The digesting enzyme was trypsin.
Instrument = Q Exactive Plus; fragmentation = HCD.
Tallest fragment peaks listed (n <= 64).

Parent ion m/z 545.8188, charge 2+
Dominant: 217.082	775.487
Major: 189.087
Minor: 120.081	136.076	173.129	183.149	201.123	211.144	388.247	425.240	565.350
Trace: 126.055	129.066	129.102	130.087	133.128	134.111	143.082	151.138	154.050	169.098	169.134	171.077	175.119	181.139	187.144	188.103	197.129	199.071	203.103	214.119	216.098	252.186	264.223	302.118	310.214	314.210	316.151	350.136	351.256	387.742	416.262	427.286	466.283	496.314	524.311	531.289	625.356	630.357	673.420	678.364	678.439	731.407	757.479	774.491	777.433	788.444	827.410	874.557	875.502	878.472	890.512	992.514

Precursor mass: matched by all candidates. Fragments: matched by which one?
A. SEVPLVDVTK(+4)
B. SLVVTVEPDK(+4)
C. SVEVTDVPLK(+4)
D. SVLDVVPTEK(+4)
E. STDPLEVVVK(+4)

SEVPLVDVTK(+4), labeled A. In terms of matched b and y ions, the counts are 12 for A, 3 for B, 6 for C, 1 for D and 2 for E.

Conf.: secure, 99%
Ions assigned:
y1-H2O	133.128
y1-NH3	134.111
y1	151.138
internal-VP-CO	169.134
internal-VT-CO	173.129
internal-PL-CO	183.149
a2	189.087
internal-VP	197.129
b2-H2O	199.071
internal-VT	201.123
internal-PL	211.144
b2	217.082
y2	252.186
internal-VPL	310.214
b3	316.151
y3	351.256
y7 2+	388.247
internal-PLVD	425.240
y4	466.283
internal-PLVDV	524.311
y5	565.350
b6	625.356
y6	678.439
y7-H2O	757.479
y7	775.487
y8	874.557